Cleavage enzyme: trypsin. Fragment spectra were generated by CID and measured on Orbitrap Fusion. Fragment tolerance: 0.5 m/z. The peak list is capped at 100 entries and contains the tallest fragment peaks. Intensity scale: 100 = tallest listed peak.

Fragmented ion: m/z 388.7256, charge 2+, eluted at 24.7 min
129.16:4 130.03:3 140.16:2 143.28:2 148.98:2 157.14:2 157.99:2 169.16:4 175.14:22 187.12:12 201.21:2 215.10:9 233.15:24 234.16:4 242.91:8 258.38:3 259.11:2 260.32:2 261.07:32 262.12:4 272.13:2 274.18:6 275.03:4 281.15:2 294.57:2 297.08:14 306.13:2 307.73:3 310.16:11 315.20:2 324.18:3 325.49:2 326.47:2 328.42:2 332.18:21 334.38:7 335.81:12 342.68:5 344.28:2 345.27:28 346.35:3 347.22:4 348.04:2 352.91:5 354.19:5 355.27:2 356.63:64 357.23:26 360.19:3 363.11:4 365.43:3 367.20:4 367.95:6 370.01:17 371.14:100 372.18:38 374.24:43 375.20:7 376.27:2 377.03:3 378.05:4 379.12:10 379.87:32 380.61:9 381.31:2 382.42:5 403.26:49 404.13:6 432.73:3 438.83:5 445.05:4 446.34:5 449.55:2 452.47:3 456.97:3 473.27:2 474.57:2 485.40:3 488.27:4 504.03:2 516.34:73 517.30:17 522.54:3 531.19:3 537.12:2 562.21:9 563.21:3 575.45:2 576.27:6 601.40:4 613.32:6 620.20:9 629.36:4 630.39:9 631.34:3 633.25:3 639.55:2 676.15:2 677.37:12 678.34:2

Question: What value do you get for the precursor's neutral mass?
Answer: First m/z − 1.00728, then × 2: 775.437 Da.

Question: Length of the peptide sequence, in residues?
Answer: Its length is 7 residues.

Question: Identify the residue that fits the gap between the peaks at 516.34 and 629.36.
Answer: Between the peaks lies a gap of 113.02, matching leucine or isoleucine (L/I), for which the residue mass is 113.08.

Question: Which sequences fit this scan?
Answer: M(+15.99)LIAANK
P(correct): 99%
Other contenders: none close

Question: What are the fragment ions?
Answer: [(332.18, "y(3)"), (403.26, "y(4)"), (516.34, "y(5)"), (629.36, "y(6)"), (374.24, "b(3)"), (630.39, "b(6)"), (129.16, "y(1)-H2O"), (357.23, "b(3)-NH3"), (613.32, "b(6)-NH3"), (233.15, "a(2)"), (261.07, "b(2) or y(2)"), (379.87, "precursor-H2O²⁺"), (375.20, "b(3) isotope"), (404.13, "y(4) isotope"), (517.30, "y(5) isotope"), (631.34, "b(6) isotope")]

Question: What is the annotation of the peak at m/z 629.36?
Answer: Peak m/z 629.36 -> y(6): the last 6 residues (LIAANK), charge 1+.

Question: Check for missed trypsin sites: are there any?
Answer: None present.

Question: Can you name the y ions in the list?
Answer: y3, y4, y5 and y6.